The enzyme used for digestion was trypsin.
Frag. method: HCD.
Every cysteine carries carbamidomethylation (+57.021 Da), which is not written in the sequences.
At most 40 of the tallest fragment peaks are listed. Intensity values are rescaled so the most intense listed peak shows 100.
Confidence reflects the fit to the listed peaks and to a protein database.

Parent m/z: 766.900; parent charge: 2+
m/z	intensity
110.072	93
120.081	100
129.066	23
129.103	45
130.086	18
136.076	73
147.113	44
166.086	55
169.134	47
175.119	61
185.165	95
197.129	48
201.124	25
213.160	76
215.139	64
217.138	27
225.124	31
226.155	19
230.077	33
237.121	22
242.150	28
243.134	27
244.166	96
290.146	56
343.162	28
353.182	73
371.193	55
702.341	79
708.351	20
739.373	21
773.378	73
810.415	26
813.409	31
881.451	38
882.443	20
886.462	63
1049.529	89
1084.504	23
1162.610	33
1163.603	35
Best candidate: EIQIYLAPTVDDR
Conf.: 99%
Competing matches: nothing close
PTMs: none | Matched intensity: 47% | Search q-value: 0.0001 | Observed mass: 1531.785 Da
Ion assignments:
110.072	93	unassigned
120.081	100	unassigned
129.066	23	unassigned
129.103	45	unassigned
130.086	18	unassigned
136.076	73	immonium Y
147.113	44	unassigned
166.086	55	unassigned
169.134	47	unassigned
175.119	61	y1
185.165	95	unassigned
197.129	48	unassigned
201.124	25	TV internal
213.160	76	unassigned
215.139	64	a2
217.138	27	unassigned
225.124	31	b2-H2O
226.155	19	unassigned
230.077	33	unassigned
237.121	22	unassigned
242.150	28	IQ internal
243.134	27	b2
244.166	96	unassigned
290.146	56	y2
343.162	28	y6-NH3++
353.182	73	b3-H2O
371.193	55	b3
702.341	79	y6
708.351	20	unassigned
739.373	21	unassigned
773.378	73	y7
810.415	26	unassigned
813.409	31	unassigned
881.451	38	unassigned
882.443	20	unassigned
886.462	63	y8
1049.529	89	y9
1084.504	23	unassigned
1162.610	33	y10
1163.603	35	y10 13C